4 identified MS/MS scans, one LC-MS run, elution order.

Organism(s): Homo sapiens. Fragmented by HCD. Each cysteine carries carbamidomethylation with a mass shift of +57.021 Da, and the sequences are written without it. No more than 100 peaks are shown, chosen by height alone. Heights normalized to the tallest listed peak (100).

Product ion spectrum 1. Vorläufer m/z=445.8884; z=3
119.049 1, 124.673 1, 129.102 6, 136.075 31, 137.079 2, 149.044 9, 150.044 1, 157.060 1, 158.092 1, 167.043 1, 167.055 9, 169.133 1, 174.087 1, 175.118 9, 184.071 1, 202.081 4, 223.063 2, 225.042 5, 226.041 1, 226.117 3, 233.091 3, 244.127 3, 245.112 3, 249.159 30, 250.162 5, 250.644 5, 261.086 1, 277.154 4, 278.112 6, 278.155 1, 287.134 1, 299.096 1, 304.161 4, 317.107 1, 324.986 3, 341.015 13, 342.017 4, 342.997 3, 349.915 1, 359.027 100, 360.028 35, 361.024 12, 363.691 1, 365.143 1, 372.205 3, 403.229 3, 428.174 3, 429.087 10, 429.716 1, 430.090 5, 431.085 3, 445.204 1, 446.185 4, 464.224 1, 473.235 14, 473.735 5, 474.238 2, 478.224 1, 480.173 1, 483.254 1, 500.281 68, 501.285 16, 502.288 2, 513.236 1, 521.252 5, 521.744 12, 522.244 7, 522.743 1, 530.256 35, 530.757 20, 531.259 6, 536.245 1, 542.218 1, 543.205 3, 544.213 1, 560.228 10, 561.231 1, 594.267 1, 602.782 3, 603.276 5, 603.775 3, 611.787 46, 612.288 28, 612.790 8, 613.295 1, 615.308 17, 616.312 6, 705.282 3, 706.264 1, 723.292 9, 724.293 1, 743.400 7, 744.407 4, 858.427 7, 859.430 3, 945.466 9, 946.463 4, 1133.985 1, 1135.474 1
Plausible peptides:
1. IYNSDKDPVER 0.99
Bonds covered: 10 of 10; Taxon: Homo sapiens
Peaks accounted for: 175.118 -> y1 | 304.161 -> y2 | 403.229 -> y3 | 500.281 -> y4 | 250.644 -> y4++ | 615.308 -> y5 | 743.400 -> y6 | 372.205 -> y6++ | 858.427 -> y7 | 429.716 -> y7++ | 945.466 -> y8 | 473.235 -> y8++ | 530.256 -> y9++ | 611.787 -> y10++ | 277.154 -> b2 | 478.224 -> b4 | 158.092 -> y1-NH3 | 287.134 -> y2-NH3 | 483.254 -> y4-NH3 | 363.691 -> y6-NH3++ | 464.224 -> y8-H2O++ | 521.252 -> y9-H2O++ | 521.744 -> y9-NH3++ | 602.782 -> y10-H2O++ | 603.276 -> y10-NH3++ | 249.159 -> a2 | 174.087 -> internal-NS-CO | 184.071 -> internal-NS-H2O | 202.081 -> internal-NS | 244.127 -> internal-DK | 278.112 -> internal-YN | 299.096 -> internal-NSD-H2O | 317.107 -> internal-NSD | 365.143 -> internal-YNS | 445.204 -> internal-NSDK | 446.185 -> internal-SDKD | 480.173 -> internal-YNSD | 136.075 -> imm. Y | 137.079 -> imm. Y isotope | 250.162 -> a2 isotope | 278.155 -> b2 isotope | 473.735 -> y8++ isotope | 474.238 -> y8++ 2nd isotope | 501.285 -> y4 isotope | 502.288 -> y4 2nd isotope | 522.244 -> y9-NH3++ isotope | 522.743 -> y9-NH3++ 2nd isotope | 530.757 -> y9++ isotope | 531.259 -> y9++ 2nd isotope | 603.775 -> y10-NH3++ isotope | 612.288 -> y10++ isotope | 612.790 -> y10++ 2nd isotope | 613.295 -> y10++ 3rd isotope | 616.312 -> y5 isotope | 744.407 -> y6 isotope | 859.430 -> y7 isotope | 946.463 -> y8 isotope

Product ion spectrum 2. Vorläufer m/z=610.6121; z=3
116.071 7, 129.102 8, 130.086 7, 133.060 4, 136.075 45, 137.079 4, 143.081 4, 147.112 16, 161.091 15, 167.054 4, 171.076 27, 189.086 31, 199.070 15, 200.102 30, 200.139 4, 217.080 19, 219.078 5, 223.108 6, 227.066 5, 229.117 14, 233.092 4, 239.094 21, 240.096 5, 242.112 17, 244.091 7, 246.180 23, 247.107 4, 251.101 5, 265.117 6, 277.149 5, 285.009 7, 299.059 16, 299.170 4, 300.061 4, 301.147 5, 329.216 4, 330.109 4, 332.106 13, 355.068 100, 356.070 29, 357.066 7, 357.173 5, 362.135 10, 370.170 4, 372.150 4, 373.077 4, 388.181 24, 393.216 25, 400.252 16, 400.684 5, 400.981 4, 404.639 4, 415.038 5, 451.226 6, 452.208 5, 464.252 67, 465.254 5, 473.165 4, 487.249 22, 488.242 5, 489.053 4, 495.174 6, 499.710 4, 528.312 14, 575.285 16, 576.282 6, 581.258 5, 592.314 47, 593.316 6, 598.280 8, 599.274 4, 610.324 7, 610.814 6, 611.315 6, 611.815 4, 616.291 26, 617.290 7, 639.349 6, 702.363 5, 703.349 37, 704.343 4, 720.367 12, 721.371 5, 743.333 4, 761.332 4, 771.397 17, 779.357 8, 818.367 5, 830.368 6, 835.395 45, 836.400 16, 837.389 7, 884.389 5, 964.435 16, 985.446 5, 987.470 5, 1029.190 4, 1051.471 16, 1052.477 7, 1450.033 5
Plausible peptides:
1. STAQVEYSEDQQAM(ox)VK 0.99
Bonds covered: 13 of 15; Taxon: Homo sapiens
Peaks accounted for: 147.112 -> y1 | 246.180 -> y2 | 393.216 -> y3 | 464.252 -> y4 | 592.314 -> y5 | 720.367 -> y6 | 835.395 -> y7 | 964.435 -> y8 | 1051.471 -> y9 | 189.086 -> b2 | 388.181 -> b4 | 487.249 -> b5 | 616.291 -> b6 | 779.357 -> b7 | 129.102 -> y1-H2O | 130.086 -> y1-NH3 | 329.216 -> y3-CH4SO | 400.252 -> y4-CH4SO | 528.312 -> y5-CH4SO | 575.285 -> y5-NH3 | 771.397 -> y7-CH4SO | 818.367 -> y7-NH3 | 987.470 -> y9-CH4SO | 171.076 -> b2-H2O | 242.112 -> b3-H2O | 370.170 -> b4-H2O | 598.280 -> b6-H2O | 161.091 -> a2 | 199.070 -> internal-SE-H2O | 200.102 -> internal-AQ | 217.080 -> internal-SE | 219.078 -> internal-AM(ox) | 223.108 -> internal-YS-CO | 229.117 -> internal-VE | 233.092 -> internal-YS-H2O | 244.091 -> internal-DQ | 251.101 -> internal-YS | 299.170 -> internal-AQV | 301.147 -> internal-TAQ | 332.106 -> internal-SED | 357.173 -> internal-QVE | 372.150 -> internal-DQQ | 495.174 -> internal-YSED | 136.075 -> imm. Y | 137.079 -> imm. Y isotope | 465.254 -> y4 isotope | 593.316 -> y5 isotope | 617.290 -> b6 isotope | 721.371 -> y6 isotope | 836.400 -> y7 isotope | 1052.477 -> y9 isotope

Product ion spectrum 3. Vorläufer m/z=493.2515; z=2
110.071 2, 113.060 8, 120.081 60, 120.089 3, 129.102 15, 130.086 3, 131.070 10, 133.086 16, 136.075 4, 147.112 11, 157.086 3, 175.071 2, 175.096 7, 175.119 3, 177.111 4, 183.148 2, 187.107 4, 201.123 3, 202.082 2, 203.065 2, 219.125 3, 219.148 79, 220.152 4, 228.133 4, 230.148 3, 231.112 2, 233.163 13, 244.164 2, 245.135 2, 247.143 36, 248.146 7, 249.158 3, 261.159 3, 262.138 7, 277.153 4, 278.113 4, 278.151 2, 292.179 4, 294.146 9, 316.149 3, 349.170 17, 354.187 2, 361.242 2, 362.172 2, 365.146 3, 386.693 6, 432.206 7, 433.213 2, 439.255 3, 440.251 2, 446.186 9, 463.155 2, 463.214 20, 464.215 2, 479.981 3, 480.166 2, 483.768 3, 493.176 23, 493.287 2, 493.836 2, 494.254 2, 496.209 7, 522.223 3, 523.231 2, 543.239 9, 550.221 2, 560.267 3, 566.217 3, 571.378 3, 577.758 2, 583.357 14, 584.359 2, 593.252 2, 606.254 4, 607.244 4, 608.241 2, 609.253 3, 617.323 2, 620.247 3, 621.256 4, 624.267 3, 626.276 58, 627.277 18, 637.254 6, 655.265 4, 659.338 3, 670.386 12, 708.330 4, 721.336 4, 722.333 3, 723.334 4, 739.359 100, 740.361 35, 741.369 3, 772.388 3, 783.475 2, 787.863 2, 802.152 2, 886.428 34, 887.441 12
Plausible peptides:
1. VFIYNSDK 0.99
Bonds covered: 7 of 7; Taxon: Homo sapiens
Peaks accounted for: 147.112 -> y1 | 262.138 -> y2 | 349.170 -> y3 | 463.214 -> y4 | 626.276 -> y5 | 739.359 -> y6 | 886.428 -> y7 | 247.143 -> b2 | 129.102 -> y1-H2O | 130.086 -> y1-NH3 | 446.186 -> y4-NH3 | 609.253 -> y5-NH3 | 219.148 -> a2 | 175.071 -> internal-SD-CO | 202.082 -> internal-NS | 203.065 -> internal-SD | 233.163 -> internal-FI-CO | 249.158 -> internal-IY-CO | 261.159 -> internal-FI | 277.153 -> internal-IY | 278.113 -> internal-YN | 365.146 -> internal-YNS | 120.081 -> imm. F | 136.075 -> imm. Y | 220.152 -> a2 isotope | 248.146 -> b2 isotope | 464.215 -> y4 isotope | 627.277 -> y5 isotope | 740.361 -> y6 isotope | 741.369 -> y6 2nd isotope

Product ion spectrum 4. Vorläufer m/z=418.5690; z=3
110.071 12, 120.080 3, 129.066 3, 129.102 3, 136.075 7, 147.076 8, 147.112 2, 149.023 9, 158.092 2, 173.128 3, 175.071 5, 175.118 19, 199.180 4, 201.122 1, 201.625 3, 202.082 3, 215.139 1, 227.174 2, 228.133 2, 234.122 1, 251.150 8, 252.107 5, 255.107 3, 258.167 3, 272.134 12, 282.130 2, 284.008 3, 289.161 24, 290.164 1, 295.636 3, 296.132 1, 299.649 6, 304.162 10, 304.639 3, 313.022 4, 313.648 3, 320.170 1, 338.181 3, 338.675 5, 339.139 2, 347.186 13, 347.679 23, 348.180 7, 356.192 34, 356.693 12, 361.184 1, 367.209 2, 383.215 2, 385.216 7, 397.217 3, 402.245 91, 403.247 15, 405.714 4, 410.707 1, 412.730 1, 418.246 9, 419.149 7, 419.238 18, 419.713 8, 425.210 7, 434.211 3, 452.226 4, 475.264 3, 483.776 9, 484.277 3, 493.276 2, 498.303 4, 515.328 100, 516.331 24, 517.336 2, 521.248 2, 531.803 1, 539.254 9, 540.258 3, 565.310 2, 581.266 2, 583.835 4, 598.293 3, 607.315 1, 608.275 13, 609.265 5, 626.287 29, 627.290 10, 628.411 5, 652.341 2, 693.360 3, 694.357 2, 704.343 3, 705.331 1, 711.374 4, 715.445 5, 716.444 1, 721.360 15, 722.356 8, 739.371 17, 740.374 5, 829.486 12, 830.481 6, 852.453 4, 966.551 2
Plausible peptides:
1. SSLHNSLLLNR 0.99
Bonds covered: 10 of 10; Taxon: Homo sapiens
Peaks accounted for: 175.118 -> y1 | 289.161 -> y2 | 402.245 -> y3 | 201.625 -> y3++ | 515.328 -> y4 | 258.167 -> y4++ | 628.411 -> y5 | 715.445 -> y6 | 829.486 -> y7 | 966.551 -> y8 | 483.776 -> y8++ | 583.835 -> y10++ | 175.071 -> b2 | 425.210 -> b4 | 539.254 -> b5 | 626.287 -> b6 | 313.648 -> b6++ | 739.371 -> b7 | 852.453 -> b8 | 158.092 -> y1-NH3 | 272.134 -> y2-NH3 | 385.216 -> y3-NH3 | 498.303 -> y4-NH3 | 475.264 -> y8-NH3++ | 531.803 -> y9-NH3++ | 521.248 -> b5-H2O | 608.275 -> b6-H2O | 609.265 -> b6-NH3 | 304.639 -> b6-H2O++ | 721.360 -> b7-H2O | 361.184 -> b7-H2O++ | 147.076 -> a2 | 397.217 -> a4 | 598.293 -> a6 | 711.374 -> a7 | 173.128 -> internal-SL-CO | 199.180 -> internal-LL-CO | 201.122 -> internal-SL | 202.082 -> internal-NS | 227.174 -> internal-LL | 228.133 -> internal-LN | 251.150 -> internal-LH | 252.107 -> internal-HN | 320.170 -> internal-SLH-H2O | 338.181 -> internal-SLH | 339.139 -> internal-HNS | 452.226 -> internal-SLHN | 110.071 -> imm. H | 290.164 -> y2 isotope | 403.247 -> y3 isotope | 484.277 -> y8++ isotope | 516.331 -> y4 isotope | 517.336 -> y4 2nd isotope | 540.258 -> b5 isotope | 627.290 -> b6 isotope | 716.444 -> y6 isotope | 740.374 -> b7 isotope